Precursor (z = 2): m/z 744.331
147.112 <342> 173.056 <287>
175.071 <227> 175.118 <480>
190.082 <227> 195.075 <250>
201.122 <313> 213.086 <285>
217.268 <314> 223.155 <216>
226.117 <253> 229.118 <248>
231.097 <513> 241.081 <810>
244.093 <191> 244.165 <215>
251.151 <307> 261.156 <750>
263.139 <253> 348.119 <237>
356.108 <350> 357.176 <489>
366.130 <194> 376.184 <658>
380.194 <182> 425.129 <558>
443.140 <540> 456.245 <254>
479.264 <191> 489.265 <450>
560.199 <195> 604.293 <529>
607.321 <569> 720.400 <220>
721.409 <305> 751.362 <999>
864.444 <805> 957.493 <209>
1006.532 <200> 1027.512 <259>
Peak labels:
147.11,y1
261.16,y2
376.18,y3
489.27,y4
604.29,y5
751.36,y6
864.44,y7
1027.51,y8
241.08,b2-H2O
356.11,b3-H2O
443.14,b4-H2O
231.10,a2
201.12,int DL-CO
229.12,int DL
348.12,int DSY-H2O
366.13,int DSY
Top hit: EEDSYLFDLDNK
Estimated probability: 99%
Mods: none
Taxon: Homo sapiens
Order not shown by the fragments: E1-S4

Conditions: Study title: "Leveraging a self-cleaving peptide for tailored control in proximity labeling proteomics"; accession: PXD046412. Sample source (organism): Homo sapiens. Conditions of this sample: material: cells; extract: streptavidin pull-down of biotinylated proteins. The peptides come from proteins digested with trypsin. Recorded on Q Exactive HF. Peaks come from MaxQuant's processed lists, in which most multiply charged fragments are given as 1+.